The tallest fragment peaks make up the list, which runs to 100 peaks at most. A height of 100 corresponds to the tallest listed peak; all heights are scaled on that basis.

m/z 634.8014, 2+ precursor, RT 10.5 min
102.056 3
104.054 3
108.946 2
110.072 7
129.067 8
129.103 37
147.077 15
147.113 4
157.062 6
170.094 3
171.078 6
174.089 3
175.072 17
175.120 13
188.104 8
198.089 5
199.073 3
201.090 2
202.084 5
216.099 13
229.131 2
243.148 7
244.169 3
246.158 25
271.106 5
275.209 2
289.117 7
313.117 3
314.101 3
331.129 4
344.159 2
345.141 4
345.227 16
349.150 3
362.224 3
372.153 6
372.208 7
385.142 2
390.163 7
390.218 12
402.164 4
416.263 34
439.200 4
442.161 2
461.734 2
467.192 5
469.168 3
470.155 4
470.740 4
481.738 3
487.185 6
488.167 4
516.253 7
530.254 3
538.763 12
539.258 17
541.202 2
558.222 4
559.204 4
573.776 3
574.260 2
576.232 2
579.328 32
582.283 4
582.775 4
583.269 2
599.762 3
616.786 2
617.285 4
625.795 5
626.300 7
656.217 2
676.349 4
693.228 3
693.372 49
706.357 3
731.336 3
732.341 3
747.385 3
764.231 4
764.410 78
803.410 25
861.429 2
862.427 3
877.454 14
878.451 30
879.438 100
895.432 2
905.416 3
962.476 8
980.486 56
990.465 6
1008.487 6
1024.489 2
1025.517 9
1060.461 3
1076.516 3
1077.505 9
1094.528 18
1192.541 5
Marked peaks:
- y1 +R, 175.120
- y2 +A, 246.158
- y3 +V, 345.227
- y4 +A, 416.263
- y5 +Y, 579.328
- y6 +N, 693.372
- y7 +A, 764.410
- y8 +D, 879.438
- y9 +T, 980.486
- y10 +N, 1094.528
- b2 +SS, 175.072
- b3 +N, 289.117
- b4 +T, 390.163
- b6 +DA, 576.232
- y2-NH3, 229.131
- y6-NH3, 676.349
- y7-NH3, 747.385
- y8-H2O, 861.429
- y9-H2O, 962.476
- y9-H2O++, 481.738
- y10-H2O, 1076.516
- y10-NH3, 1077.505
- y10-H2O++, 538.763
- y10-NH3++, 539.258
- y11-H2O++, 582.283
- y11-NH3++, 582.775
- b2-H2O, 157.062
- b3-H2O, 271.106
- b4-H2O, 372.153
- b5-H2O, 487.185
- b5-NH3, 488.167
- b6-H2O, 558.222
- b6-NH3, 559.204
- a2, 147.077
- precursor-H2O++, 625.795
- int(SN-CO), 174.089
- int(NT-CO), 188.104
- int(NT-H2O), 198.089
- int(SN), 202.084
- int(NT), 216.099
- int(NTD-H2O), 313.117
- int(NTD), 331.129
- int(ANY), 349.150
- int(NTDA), 402.164
- precursor-H2O++ M+1, 626.300
- y8-H2O M+1, 862.427
Peptide: SSNTDANYAVAR (confidence 0.99)
Elemental formula: C51H81N17O21
Precursor mass error: +7.1 ppm
Matched intensity: 68%
Backbone bonds with an ion: 10 of 11
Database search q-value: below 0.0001
Precursor neutral mass: 1267.588 Da
Order taken from the database: none

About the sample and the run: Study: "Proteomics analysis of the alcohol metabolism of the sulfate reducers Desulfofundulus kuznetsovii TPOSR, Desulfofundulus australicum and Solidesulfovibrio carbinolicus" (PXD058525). The sample: material: cells; genotype: wild type; treatment: electron donor: ethanol; dose: 20 mM; medium: sulfate basal medium with cobalt and vitamin B12; time: mid-exponential phase. Digestion enzyme: trypsin. How were the spectra acquired? On Orbitrap Exploris 480, using HCD.